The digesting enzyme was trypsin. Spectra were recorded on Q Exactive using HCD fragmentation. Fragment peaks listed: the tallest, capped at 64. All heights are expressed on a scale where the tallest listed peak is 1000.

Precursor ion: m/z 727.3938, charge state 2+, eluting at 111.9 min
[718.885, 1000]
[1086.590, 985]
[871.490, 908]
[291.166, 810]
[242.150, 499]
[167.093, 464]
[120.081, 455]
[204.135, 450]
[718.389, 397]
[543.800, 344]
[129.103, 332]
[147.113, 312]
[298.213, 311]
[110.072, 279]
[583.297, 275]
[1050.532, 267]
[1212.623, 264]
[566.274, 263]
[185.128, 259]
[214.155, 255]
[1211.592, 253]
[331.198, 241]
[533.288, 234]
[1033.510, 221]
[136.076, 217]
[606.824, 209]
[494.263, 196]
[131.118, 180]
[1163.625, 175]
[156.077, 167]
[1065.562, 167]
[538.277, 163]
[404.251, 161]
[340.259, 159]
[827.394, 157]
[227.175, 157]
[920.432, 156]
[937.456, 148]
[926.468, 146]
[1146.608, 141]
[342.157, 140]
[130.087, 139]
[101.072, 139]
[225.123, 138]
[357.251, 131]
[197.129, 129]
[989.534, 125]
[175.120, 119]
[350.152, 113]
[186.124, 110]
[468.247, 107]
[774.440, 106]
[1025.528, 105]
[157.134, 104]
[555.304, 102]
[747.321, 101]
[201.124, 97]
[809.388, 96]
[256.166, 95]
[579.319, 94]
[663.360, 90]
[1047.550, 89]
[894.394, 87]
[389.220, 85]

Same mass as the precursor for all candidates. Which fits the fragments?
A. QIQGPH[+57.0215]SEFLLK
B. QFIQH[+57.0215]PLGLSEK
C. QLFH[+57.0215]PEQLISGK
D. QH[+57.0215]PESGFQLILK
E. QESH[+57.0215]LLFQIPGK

Final answer: C, QLFH[+57.0215]PEQLISGK. The b and y ion matches total 5 for A, 5 for B, 18 for C, 2 for D and 3 for E.

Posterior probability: 90%
Fragment ions:
ion	m/z
prec-NH3²⁺	718.89
y8	871.49
y3	291.17
b2	242.15
imm(F)	120.08
y2	204.14
prec-H2O²⁺	718.39
y1-H2O	129.10
y1	147.11
imm(H)	110.07
b4	583.30
b8	1050.53
y10	1212.62
b4-NH3	566.27
a2	214.16
y9²⁺	533.29
b8-NH3	1033.51
y10²⁺	606.82
b9	1163.63
y9	1065.56
y4	404.25
int. LI	227.18
b7-NH3	920.43
b7	937.46
b9-NH3	1146.61
int. FH[+57.0215]	342.16
y1-NH3	130.09
a1	101.07
b2-NH3	225.12
y2-H2O	186.12
int. PEQL	468.25
y7	774.44
a4	555.30
int. IS	201.12
b6	809.39
y11²⁺	663.36
y9-H2O	1047.55
b3	389.22